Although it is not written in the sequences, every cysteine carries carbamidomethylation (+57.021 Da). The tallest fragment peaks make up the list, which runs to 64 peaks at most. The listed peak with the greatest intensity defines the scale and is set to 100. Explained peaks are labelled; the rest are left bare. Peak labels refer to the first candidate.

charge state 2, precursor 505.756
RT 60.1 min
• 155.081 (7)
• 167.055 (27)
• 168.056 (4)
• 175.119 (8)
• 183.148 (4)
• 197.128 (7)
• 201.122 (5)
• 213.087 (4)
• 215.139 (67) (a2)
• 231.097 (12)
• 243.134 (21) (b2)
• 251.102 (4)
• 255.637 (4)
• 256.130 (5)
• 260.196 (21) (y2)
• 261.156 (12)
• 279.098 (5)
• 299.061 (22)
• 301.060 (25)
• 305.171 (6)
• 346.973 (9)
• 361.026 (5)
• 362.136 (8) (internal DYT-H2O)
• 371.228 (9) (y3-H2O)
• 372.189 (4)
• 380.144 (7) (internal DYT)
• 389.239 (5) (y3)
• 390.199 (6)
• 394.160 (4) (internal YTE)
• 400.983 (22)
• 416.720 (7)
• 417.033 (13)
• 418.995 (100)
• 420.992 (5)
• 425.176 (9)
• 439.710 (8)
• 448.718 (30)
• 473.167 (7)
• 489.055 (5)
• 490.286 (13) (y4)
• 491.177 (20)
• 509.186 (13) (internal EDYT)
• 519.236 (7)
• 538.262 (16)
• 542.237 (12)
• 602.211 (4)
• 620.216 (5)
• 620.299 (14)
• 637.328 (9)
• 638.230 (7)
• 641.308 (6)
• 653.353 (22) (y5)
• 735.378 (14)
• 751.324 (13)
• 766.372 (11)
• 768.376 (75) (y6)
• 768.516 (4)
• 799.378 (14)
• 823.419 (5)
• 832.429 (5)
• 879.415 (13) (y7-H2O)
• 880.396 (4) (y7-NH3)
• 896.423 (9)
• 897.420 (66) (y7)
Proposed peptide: IEDYTEIK (firm)
PTMs: none | Calculated monoisotopic mass: 1009.4968 Da | Intensity explained: 38% | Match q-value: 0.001 | From protein: Aldehyde dehydrogenase (aldH1, O66573) | Peptide ends: one end was not made by the enzyme | Residues whose order the peaks leave open: I7-K8

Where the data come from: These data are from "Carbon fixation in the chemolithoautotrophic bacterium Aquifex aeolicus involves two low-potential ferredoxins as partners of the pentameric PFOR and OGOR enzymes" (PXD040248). Sampled organism(s): Aquifex aeolicus. Sample details: strain: VF5; material: cells; medium: SME mineral medium with thiosulfate under H2/CO2; time: late exponential phase; extract: total protein extract (5% SDS), S-Trap digestion. The digestion used trypsin. MS2 spectra: HCD, acquired on Q Exactive.